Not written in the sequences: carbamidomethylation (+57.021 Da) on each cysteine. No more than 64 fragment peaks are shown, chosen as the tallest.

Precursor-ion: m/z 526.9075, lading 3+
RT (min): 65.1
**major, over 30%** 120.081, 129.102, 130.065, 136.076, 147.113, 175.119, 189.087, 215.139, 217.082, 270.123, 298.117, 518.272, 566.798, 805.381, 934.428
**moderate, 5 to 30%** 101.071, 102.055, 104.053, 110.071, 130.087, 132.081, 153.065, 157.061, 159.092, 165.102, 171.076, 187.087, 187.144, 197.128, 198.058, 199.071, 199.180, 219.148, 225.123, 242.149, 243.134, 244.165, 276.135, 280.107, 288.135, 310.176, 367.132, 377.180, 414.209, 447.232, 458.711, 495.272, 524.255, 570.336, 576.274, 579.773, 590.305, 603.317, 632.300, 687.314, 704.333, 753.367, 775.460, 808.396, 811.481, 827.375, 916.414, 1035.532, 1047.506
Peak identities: Y immonium 136.076 | y6 805.381 | y1-H2O 129.102 | y7 934.428 | y1 147.113 | b2-H2O 298.117 | a1 102.055 | H immonium 110.071 | y8 1047.506 | y3 447.232 | y4 576.274 | y7-H2O 2+ 458.711 | y2 310.176 | a2 288.135 | y1-NH3 130.087 | W immonium 159.092 | y8 2+ 524.255 | y7-H2O 916.414 | y5 704.333 | Q immonium 101.071 | y5-NH3 687.314 | y10 2+ 632.300 | y9-H2O 2+ 579.773
Proposed peptide: EWSEIETQEHYK [confident]
PTMs: none; Chemical formula: C70H99N17O25; Calculated mass: 1577.6998 Da; Precursor mass error: +0.5 ppm; Bond coverage: 9 of 11; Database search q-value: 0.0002; Source protein: Major facilitator superfamily domain-containing protein 8 (Mfsd8, Q8BH31); Residues: 23-34; Neutral mass: 1577.701 Da
Looks chimeric with: FQTAPPGKYPNGFR (3+, m/z 527.27): y1 175.119 | b2 276.135 | b3 377.180 | y5 590.305 | y6 753.367 | y9 1035.532

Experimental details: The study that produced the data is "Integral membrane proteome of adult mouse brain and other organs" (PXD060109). The sample material stems from Mus musculus. Sample conditions: genotype: wild type; material: intestine; extract: integral membrane fraction (carbonate-extracted); time: adult. Enzymatic digestion was performed using trypsin.